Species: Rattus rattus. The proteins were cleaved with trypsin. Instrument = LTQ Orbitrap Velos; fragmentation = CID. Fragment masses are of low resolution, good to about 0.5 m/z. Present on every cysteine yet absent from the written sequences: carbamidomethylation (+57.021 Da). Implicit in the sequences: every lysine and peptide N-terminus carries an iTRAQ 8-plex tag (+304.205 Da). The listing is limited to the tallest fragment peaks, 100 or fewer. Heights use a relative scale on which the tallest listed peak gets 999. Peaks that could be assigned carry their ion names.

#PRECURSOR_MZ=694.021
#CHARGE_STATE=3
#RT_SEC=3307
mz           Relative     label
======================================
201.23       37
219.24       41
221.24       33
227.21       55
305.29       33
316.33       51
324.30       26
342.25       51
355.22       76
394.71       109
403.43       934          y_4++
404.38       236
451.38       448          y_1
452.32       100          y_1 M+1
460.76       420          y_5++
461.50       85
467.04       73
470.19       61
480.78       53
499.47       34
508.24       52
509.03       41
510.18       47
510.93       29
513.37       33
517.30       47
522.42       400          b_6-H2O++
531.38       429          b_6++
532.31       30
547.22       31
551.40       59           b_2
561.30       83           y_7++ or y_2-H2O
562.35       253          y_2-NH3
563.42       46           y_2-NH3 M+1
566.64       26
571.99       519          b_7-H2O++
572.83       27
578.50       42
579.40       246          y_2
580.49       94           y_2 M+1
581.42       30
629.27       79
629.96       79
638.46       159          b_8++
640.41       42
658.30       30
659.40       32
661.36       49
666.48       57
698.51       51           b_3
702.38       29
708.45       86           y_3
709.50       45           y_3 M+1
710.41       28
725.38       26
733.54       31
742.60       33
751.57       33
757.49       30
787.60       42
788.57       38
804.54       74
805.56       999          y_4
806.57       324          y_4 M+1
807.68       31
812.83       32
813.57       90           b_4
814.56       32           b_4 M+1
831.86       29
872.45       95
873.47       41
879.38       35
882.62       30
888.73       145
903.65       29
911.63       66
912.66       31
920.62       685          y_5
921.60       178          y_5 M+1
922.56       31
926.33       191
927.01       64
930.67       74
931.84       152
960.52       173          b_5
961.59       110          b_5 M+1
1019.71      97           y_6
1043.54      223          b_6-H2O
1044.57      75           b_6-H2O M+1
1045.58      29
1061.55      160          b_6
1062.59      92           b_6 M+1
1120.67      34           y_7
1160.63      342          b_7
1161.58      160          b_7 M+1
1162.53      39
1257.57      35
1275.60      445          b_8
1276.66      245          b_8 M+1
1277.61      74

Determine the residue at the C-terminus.
K, lysine.

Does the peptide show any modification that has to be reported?
Yes, oxidation on M2 and oxidation on M3.

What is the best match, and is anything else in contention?
  VM(ox)M(ox)DFTVDPEQK 99%